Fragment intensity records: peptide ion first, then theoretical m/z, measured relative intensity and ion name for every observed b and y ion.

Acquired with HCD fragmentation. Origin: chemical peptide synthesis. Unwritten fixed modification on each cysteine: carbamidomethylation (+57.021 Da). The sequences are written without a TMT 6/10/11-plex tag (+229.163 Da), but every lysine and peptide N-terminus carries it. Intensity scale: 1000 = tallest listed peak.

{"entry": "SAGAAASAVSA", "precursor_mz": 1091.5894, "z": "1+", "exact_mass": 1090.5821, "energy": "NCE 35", "mz": [587.335, 516.298, 745.404, 658.372, 816.441, 445.261, 388.239, 915.510, 1002.542, 177.087], "intensity": [1000, 890, 830, 700, 540, 350, 250, 230, 50, 20], "annotation": ["b5", "b4", "b7", "b6", "b8", "b3", "b2", "b9", "b10", "y2"]}

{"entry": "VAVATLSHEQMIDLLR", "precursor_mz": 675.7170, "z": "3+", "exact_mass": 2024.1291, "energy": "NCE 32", "mz": [871.545, 1017.540, 569.327, 888.497, 577.803, 633.356, 671.429, 812.932, 401.287, 813.438, 760.439, 175.119, 784.513, 504.806, 621.319, 629.398, 698.876, 499.344, 516.314, 1154.599, 1241.631, 329.239, 400.276], "intensity": [1000, 1000, 900, 800, 700, 700, 700, 700, 600, 600, 500, 400, 400, 300, 300, 300, 300, 200, 200, 200, 200, 100, 100], "annotation": ["b7", "y8", "b9^2+", "y7", "y9^2+", "b10^2+", "b5", "b13^2+", "y3", "y14^2+", "y6", "y1", "b6", "b8^2+", "y10^2+", "y5", "b11^2+", "b3", "y4", "y9", "y10", "b1", "b2"]}

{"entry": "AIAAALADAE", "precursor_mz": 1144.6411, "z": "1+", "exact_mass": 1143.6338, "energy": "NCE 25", "mz": [926.551, 740.487, 627.403, 811.524, 997.588, 556.366, 485.328, 414.291, 301.207], "intensity": [1000, 900, 720, 620, 480, 450, 340, 290, 130], "annotation": ["b8", "b6", "b5", "b7", "b9", "b4", "b3", "b2", "b1"]}

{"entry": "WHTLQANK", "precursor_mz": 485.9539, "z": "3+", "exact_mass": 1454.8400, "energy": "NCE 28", "mz": [561.356, 448.253, 689.414, 327.682, 490.319, 553.308, 384.224, 376.276, 483.772, 767.440, 277.158, 654.356, 345.211, 416.250, 802.498, 401.753], "intensity": [1000, 910, 810, 690, 610, 520, 320, 310, 280, 280, 270, 230, 100, 90, 90, 70], "annotation": ["y3", "b5^2+", "y4", "b3^2+", "y2", "b2", "b4^2+", "y1", "b6^2+", "b4", "b2^2+", "b3", "y4^2+", "b1", "y5", "y5^2+"]}

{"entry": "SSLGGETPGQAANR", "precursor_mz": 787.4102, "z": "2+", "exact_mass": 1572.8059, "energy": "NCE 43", "mz": [404.234, 760.404, 175.119, 317.202, 861.452, 713.369, 517.318, 631.361, 574.340, 814.417, 1057.502, 431.236, 360.199, 289.162, 1015.526, 1257.618, 1170.586, 1000.481, 1399.702, 559.295, 1143.584, 616.316, 1214.621, 943.459, 958.504], "intensity": [1000, 900, 840, 790, 660, 580, 400, 360, 330, 330, 310, 280, 180, 140, 130, 130, 120, 90, 90, 80, 80, 70, 50, 40, 20], "annotation": ["b2", "b6", "y1", "b1", "b7", "y7", "b3", "b5", "b4", "y8", "y11", "y4", "y3", "y2", "b9", "y13", "y12", "y10", "b13", "y5", "b10", "y6", "b11", "y9", "b8"]}